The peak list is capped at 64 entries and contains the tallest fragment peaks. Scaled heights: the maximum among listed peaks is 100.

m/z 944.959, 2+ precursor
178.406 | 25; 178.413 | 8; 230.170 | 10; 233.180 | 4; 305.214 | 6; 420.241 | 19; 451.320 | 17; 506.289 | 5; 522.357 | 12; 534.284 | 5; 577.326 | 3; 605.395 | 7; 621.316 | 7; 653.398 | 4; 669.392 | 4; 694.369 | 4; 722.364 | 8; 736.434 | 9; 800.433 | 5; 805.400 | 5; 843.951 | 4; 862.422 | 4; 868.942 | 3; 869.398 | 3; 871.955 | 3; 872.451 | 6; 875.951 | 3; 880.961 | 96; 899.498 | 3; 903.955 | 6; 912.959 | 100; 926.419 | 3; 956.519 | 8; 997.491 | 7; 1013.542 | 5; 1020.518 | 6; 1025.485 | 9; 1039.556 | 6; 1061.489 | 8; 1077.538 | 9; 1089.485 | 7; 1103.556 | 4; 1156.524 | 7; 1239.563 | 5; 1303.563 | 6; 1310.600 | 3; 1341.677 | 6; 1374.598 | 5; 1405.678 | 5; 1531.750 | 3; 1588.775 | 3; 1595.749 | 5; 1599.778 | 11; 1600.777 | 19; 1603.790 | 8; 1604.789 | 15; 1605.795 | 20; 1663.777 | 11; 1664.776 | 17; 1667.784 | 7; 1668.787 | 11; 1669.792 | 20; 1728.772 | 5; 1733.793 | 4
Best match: (tmtpro)-DNSTM(ox)GYM(ox)MAK(tmtpro) (confidence 0.55); alternatively (tmtpro)-DNSTM(ox)GYMM(ox)AK(tmtpro) (confidence 0.45)
These differ only in where the modification sits.
Neutral mass: 1887.903 Da
What each peak is, assuming the first:
| m/z | ion |
|---|---|
| 305.214 | whole tag |
| 420.241 | b1 |
| 451.320 | y1 |
| 506.289 | a2 |
| 522.357 | y2 |
| 534.284 | b2 |
| 621.316 | b3 |
| 653.398 | y3 |
| 694.369 | a4 |
| 722.364 | b4 |
| 736.434 | y4-CH4SO |
| 800.433 | y4 |
| 805.400 | b5-CH4SO |
| 862.422 | b6-CH4SO |
| 869.398 | b5 |
| 899.498 | y5-CH4SO |
| 912.959 | precursor-CH4SO^2 |
| 926.419 | b6 |
| 956.519 | y6-CH4SO |
| 1020.518 | y6 |
| 1025.485 | b7-CH4SO |
| 1061.489 | a7 |
| 1089.485 | b7 |
| 1103.556 | y7-CH4SO |
| 1303.563 | b9-CH4SO |
| 1374.598 | b10-CH4SO |
| 1405.678 | y10-CH4SO |

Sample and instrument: This sample is of Homo sapiens origin. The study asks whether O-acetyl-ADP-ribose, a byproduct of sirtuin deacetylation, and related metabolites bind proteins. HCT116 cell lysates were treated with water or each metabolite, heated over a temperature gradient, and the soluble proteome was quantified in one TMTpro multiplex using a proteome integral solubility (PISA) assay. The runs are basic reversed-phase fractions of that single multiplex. Sample details: strain: HCT116; material: cell lysate; extract: soluble fraction after 48-58 °C heat gradient; multiplexed treatments: water control, O-acetyl-ADP-ribose, ADP-ribose, nicotinamide, NAD, AMP (1 mM each). The protease here was trypsin. Instrument = Orbitrap Fusion Lumos; fragmentation = HCD.